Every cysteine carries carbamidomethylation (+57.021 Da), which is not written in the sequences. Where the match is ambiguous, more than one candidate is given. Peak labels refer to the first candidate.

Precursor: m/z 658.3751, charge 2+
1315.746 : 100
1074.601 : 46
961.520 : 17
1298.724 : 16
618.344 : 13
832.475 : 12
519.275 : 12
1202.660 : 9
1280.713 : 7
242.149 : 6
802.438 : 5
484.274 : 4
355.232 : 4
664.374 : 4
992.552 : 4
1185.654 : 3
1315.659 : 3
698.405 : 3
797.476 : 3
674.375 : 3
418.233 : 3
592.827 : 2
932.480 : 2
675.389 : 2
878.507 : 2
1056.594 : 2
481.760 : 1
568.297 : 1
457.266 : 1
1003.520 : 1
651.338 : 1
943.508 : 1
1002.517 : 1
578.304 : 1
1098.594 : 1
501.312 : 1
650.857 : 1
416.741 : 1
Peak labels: 1315.746 [precursor]; 1074.601 [y9]; 961.520 [y8]; 618.344 [y6]; 832.475 [y7]; 519.275 [y5]; 1202.660 [y10]; 242.149 [b2]; 484.274 [b4]; 355.232 [b3]; 698.405 [b5]; 797.476 [b6]; 418.233 [y4]; 592.827 [y10-H2O++]; 1056.594 [y9-H2O]; 457.266 [internal LEK(+86.04)]; 943.508 [y8-H2O]; 1098.594 [b9]; 416.741 [y7++]
First choice: LQLEK(+86.04)VTAEAK, strong
Precursor error: -2.9 ppm; Bond coverage: 8 of 10; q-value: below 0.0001; Neutral mass: 1314.736 Da; Residues whose order the peaks leave open: A8-E9, A10-K11

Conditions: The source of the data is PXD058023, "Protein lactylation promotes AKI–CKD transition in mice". Species of origin: Mus musculus. Digestion: trypsin. Source instrument: timsTOF Pro. Note that fragments of known charge are reported as if singly charged.